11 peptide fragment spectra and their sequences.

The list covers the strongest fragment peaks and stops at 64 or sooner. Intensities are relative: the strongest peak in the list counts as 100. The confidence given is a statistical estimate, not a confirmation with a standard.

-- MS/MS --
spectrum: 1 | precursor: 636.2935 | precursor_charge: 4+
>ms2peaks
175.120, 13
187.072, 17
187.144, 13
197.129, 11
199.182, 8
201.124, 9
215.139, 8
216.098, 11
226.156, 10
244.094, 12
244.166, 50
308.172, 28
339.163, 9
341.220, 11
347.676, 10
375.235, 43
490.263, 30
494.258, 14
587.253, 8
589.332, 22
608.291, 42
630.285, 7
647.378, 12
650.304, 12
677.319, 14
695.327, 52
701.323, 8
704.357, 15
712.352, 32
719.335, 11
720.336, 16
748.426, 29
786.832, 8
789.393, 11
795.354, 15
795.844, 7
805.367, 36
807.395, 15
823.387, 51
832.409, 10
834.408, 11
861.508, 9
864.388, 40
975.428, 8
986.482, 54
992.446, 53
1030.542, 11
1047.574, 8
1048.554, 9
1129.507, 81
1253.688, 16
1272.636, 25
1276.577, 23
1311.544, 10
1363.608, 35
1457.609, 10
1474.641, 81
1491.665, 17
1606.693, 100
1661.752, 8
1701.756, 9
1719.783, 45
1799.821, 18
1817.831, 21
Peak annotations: [(175.120, "y1+"), (201.124, "int LS"), (216.098, "int SQ"), (244.094, "int DQ"), (308.172, "b3+"), (339.163, "b6-H2O++"), (375.235, "y3+"), (490.263, "y4+"), (589.332, "y5+"), (608.291, "b5+"), (630.285, "y10-NH3++"), (677.319, "b6-H2O+"), (695.327, "b6+"), (704.357, "y6+"), (805.367, "b7-H2O+"), (823.387, "b7+"), (864.388, "y7+"), (975.428, "y8-NH3+"), (992.446, "y8+"), (1129.507, "y9+"), (1276.577, "y10+"), (1363.608, "y11+"), (1474.641, "y12-NH3+"), (1491.665, "y12+"), (1606.693, "y13+"), (1661.752, "b14-NH3+"), (1701.756, "y14-H2O+"), (1719.783, "y14+")]
Candidate peptides:
- AVHWNSQIDQSFHQC(+57.02)DVDLSR 99%

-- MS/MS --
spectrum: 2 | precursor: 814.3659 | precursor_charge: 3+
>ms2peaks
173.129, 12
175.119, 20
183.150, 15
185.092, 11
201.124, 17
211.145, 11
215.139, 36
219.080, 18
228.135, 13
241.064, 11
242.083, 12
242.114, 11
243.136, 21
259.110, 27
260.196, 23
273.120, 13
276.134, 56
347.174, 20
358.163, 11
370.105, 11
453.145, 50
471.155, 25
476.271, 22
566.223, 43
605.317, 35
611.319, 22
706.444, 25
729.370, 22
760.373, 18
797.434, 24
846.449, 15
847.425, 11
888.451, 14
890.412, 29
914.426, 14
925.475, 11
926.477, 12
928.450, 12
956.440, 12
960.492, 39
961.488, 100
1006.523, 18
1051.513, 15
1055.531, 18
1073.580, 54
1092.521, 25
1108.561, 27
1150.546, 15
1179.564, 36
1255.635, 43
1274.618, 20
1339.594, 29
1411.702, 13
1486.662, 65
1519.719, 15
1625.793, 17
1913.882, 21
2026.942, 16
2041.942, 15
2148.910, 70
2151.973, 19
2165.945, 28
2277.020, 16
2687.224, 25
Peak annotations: [(259.110, "b2-NH3+"), (260.196, "y2+"), (276.134, "b2+"), (476.271, "y4+"), (605.317, "y5+"), (846.449, "y7+"), (961.488, "y8+"), (1092.521, "y9+"), (1179.564, "y10+"), (1339.594, "y11+"), (1486.662, "y12+"), (2148.910, "y18-NH3+"), (2165.945, "y18+"), (2277.020, "y19-NH3+")]
Candidate peptides:
- FQQDDAHIFC(+57.02)SMDQIESEIK 99%

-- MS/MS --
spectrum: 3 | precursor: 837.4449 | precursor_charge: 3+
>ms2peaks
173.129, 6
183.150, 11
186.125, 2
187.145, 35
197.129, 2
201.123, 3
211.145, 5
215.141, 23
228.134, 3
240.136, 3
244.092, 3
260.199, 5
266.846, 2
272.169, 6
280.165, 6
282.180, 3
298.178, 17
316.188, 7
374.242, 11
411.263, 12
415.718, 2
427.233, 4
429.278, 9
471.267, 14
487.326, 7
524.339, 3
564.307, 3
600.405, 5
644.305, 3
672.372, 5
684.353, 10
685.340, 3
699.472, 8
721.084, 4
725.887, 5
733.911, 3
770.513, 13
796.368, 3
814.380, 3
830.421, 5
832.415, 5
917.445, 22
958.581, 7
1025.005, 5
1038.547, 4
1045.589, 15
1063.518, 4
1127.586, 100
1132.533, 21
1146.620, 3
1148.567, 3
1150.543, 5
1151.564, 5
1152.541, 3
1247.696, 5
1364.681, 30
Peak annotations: [(197.129, "b2+"), (260.199, "y2+"), (280.165, "b3-H2O+"), (298.178, "b3+"), (316.188, "int ITT"), (374.242, "y3+"), (427.233, "b4-H2O+"), (487.326, "y4+"), (600.405, "y5+"), (672.372, "b6+"), (699.472, "y6+"), (770.513, "y7+"), (958.581, "y9+"), (1063.518, "b9+"), (1132.533, "b10-H2O+"), (1150.543, "b10+"), (1247.696, "y12+"), (1364.681, "b12+")]
Candidate peptides:
- VPTFLNEDFSITTSGMAVILNIK 99%

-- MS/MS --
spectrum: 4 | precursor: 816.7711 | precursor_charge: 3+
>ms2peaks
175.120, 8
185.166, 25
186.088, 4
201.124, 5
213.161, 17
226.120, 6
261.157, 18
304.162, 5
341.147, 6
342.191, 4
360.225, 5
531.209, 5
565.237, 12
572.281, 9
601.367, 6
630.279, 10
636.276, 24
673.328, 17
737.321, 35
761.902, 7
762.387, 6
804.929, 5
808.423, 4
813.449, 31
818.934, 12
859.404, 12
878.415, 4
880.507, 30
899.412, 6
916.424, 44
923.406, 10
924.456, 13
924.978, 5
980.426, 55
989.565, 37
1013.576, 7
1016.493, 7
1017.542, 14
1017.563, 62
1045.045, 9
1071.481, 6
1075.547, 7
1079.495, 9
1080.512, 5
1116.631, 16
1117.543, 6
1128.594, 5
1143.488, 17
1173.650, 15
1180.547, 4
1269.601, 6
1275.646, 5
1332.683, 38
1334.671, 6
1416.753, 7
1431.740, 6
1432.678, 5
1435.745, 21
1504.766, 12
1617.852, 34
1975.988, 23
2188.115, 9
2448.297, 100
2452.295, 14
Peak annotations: [(186.088, "b2+"), (261.157, "y2+"), (341.147, "int PDQ"), (342.191, "b3+"), (360.225, "y3+"), (601.367, "y5+"), (761.902, "b15++"), (813.449, "y7+"), (880.507, "b9+"), (989.565, "a10+"), (1013.576, "y9+"), (1017.563, "b10+"), (1045.045, "b20++"), (1116.631, "b11+"), (1128.594, "y10+"), (1173.650, "b12+"), (1275.646, "y11+"), (1332.683, "y12+"), (1431.740, "y13+"), (1435.745, "b14+"), (1504.766, "b15-H2O+"), (1617.852, "b16-H2O+"), (1975.988, "b19+"), (2448.297, "precursor+")]
Candidate peptides:
- NARPLALSGHVGFDSLPDQLVNK 99%

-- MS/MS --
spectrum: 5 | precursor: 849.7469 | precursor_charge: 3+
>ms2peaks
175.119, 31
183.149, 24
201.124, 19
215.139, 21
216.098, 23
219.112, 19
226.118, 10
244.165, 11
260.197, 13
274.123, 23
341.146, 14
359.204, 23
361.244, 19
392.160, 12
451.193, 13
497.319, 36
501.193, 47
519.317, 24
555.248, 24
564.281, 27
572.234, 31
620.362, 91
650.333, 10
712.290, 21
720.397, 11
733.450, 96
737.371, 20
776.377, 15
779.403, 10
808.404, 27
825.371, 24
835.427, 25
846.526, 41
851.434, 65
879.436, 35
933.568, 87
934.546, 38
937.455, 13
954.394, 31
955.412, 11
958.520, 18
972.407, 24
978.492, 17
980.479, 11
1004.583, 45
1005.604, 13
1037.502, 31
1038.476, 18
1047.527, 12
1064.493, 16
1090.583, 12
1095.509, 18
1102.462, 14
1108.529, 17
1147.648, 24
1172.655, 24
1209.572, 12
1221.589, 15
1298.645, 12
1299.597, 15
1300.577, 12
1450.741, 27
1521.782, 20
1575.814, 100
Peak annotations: [(219.112, "b2+"), (260.197, "y2+"), (361.244, "y3+"), (451.193, "b4-H2O+"), (501.193, "int PGSGSD"), (519.317, "y5+"), (620.362, "y6+"), (733.450, "y7+"), (779.403, "y17-H2O++"), (825.371, "b7-H2O+"), (846.526, "y8+"), (933.568, "y9+"), (954.394, "b8-H2O+"), (972.407, "b8+"), (1004.583, "y10+"), (1172.655, "y12-H2O+"), (1575.814, "y17+")]
Candidate peptides:
- FASYC(+57.02)LTEPGSGSDAASLLTSATLK 90%

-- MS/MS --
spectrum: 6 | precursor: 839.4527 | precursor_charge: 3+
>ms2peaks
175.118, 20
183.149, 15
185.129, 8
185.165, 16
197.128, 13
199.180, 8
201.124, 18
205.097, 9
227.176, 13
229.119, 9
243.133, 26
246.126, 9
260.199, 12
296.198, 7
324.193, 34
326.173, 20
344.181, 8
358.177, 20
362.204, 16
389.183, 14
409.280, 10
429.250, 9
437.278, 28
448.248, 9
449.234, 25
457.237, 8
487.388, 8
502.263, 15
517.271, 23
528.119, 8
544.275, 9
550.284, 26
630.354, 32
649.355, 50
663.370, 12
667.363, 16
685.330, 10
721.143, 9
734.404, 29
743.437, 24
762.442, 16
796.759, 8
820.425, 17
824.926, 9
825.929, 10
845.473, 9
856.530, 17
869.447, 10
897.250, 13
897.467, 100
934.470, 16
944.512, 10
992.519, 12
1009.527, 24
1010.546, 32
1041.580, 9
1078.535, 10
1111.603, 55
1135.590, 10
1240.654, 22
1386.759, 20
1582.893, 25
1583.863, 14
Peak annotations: [(175.118, "y1+"), (358.177, "b3+"), (429.250, "a4+"), (457.237, "b4+"), (517.271, "y4+"), (544.275, "b5+"), (630.354, "y5+"), (734.404, "y13-H2O++"), (743.437, "y6+"), (856.530, "y7+"), (934.470, "b8+"), (1386.759, "y12+"), (1582.893, "y14+")]
Candidate peptides:
- (-17.03)-QVFVSYNLPVTDSNLLLLVENR 90%

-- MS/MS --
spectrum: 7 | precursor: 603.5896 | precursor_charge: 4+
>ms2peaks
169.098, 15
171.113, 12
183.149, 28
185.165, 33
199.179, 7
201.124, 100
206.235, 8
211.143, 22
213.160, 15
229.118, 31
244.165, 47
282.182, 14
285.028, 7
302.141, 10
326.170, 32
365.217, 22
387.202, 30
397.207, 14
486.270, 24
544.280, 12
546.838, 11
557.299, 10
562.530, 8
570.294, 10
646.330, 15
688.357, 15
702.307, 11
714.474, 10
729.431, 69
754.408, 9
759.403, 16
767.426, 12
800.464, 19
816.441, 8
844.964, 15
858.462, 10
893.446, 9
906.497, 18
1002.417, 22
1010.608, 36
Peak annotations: [(185.165, "a2+"), (213.160, "b2+"), (244.165, "y2+"), (282.182, "int API"), (326.170, "int PID"), (365.217, "y7++"), (387.202, "int APAF"), (397.207, "int APID"), (486.270, "int PAFAV"), (570.294, "int PIDFP"), (688.357, "b7+"), (729.431, "y7+"), (759.403, "b8+"), (800.464, "y8+"), (858.462, "b9+"), (1010.608, "y10+")]
Candidate peptides:
- IVAFADAAVAPIDFPIAPAFAVPK 90%

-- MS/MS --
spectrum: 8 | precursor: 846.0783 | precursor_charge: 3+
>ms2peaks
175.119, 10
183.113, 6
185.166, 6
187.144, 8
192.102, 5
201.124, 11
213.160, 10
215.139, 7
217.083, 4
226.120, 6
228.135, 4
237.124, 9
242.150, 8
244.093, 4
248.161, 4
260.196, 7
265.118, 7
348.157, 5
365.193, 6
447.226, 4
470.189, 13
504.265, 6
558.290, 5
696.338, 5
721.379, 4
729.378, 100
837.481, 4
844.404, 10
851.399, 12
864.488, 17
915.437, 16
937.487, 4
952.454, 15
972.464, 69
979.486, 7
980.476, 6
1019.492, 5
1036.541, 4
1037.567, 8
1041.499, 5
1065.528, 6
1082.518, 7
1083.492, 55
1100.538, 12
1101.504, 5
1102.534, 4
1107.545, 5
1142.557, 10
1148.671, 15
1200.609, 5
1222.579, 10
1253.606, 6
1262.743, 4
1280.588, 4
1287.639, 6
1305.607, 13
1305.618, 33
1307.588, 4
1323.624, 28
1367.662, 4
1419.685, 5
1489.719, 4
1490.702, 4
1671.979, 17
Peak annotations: [(183.113, "int TV-H2O"), (187.144, "int TL-CO"), (201.124, "int TV"), (215.139, "int TL"), (217.083, "int DT"), (226.120, "int PQ"), (237.124, "a2+"), (242.150, "int LQ"), (244.093, "int QD"), (260.196, "y2+"), (265.118, "b2+"), (348.157, "b3-H2O+"), (365.193, "y6++"), (447.226, "b4-H2O+"), (470.189, "int DPQE"), (504.265, "y4+"), (729.378, "y6+"), (844.404, "y7+"), (915.437, "y8+"), (972.464, "y9+"), (979.486, "b8+"), (1082.518, "y10-H2O+"), (1083.492, "y10-NH3+"), (1107.545, "b9+"), (1222.579, "b10+"), (1305.607, "b11-H2O+"), (1323.624, "b11+"), (1419.685, "b12-NH3+")]
Candidate peptides:
- YTTVYHTLQDTIQGADPQEDLK 99%

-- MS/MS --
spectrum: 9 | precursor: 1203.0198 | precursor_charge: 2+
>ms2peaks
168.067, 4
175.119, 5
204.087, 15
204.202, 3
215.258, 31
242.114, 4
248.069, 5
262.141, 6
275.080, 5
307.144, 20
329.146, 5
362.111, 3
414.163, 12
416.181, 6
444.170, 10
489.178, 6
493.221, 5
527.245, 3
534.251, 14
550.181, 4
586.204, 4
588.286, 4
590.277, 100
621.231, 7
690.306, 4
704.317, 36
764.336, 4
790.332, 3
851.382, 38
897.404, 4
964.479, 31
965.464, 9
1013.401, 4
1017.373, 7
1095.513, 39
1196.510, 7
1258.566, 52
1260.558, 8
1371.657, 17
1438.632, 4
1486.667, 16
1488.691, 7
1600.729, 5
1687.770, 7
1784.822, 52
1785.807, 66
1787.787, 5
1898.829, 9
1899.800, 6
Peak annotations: [(242.114, "b3-H2O+"), (248.069, "int SC(+57.02)"), (275.080, "int C(+57.02)N"), (307.144, "y2+"), (329.146, "b4-H2O+"), (362.111, "int SC(+57.02)N"), (414.163, "int PSND"), (444.170, "int PWC(+57.02)"), (489.178, "b5-H2O+"), (493.221, "y3+"), (527.245, "int PSNDI"), (590.277, "y4+"), (621.231, "b6+"), (690.306, "int PSNDIY"), (704.317, "y5+"), (851.382, "y6+"), (964.479, "y7+"), (1017.373, "b10-NH3+"), (1095.513, "y8+"), (1258.566, "y9+"), (1371.657, "y10+"), (1486.667, "y11+"), (1600.729, "y12+"), (1687.770, "y13+"), (1784.822, "y14+"), (1898.829, "y15+")]
Candidate peptides:
- ATSSC(+57.02)NPSNDIYMLFNPWC(+57.02)K 99%

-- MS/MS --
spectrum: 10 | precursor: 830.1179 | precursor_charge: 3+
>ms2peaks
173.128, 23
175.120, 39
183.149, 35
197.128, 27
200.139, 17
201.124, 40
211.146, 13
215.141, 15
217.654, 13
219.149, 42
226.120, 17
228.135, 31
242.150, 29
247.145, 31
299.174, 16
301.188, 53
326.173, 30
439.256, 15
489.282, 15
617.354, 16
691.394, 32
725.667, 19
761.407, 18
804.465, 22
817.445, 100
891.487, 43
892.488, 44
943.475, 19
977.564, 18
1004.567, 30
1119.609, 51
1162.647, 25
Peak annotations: [(242.150, "b2+"), (301.188, "y3+"), (326.173, "b3-NH3+"), (439.256, "b4-NH3+"), (804.465, "y7+"), (817.445, "b7+"), (891.487, "y8+"), (892.488, "y8+ isotope"), (1004.567, "y9+"), (1119.609, "y10+")]
Candidate peptides:
- LQTLVDFPLDNLDLSQYVIGPK 90%

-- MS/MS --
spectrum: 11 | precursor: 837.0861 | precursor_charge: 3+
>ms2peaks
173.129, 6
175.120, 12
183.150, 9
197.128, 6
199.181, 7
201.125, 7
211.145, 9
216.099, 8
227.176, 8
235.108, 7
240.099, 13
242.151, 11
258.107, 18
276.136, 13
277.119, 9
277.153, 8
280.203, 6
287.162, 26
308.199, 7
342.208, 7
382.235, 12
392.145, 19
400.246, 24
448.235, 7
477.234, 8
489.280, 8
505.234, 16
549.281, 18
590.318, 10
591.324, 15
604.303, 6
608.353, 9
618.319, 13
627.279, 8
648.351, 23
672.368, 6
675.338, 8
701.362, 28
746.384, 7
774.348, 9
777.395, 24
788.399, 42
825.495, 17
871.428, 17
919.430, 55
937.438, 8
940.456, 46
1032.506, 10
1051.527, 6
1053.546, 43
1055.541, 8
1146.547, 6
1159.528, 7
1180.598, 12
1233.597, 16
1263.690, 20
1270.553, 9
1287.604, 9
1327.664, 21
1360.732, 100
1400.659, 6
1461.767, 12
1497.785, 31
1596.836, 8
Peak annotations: [(175.120, "y1+"), (489.280, "y4+"), (604.303, "y5+"), (627.279, "b5+"), (701.362, "y6+"), (774.348, "b6+"), (788.399, "y7+"), (919.430, "y8+"), (1032.506, "y9+"), (1146.547, "y10+"), (1233.597, "y11+")]
Candidate peptides:
- (+42.01)-AEQQQFYLLLSNLMSPDNTVR 99%

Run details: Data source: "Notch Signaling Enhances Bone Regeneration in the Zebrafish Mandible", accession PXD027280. The biological source of the sample is Danio rerio. The study asks how Notch signaling affects bone regeneration after mandibular injury in zebrafish, using pharmacological Notch inhibition and conditional transgenic Notch stimulation. Proteomics of the regenerating mandible tissue was used to examine how Notch shapes the metabolic landscape of the callus. The proteins had been digested by trypsin. Data acquired on Q Exactive HF. Peaks come from MaxQuant's processed lists, in which most multiply charged fragments are given as 1+.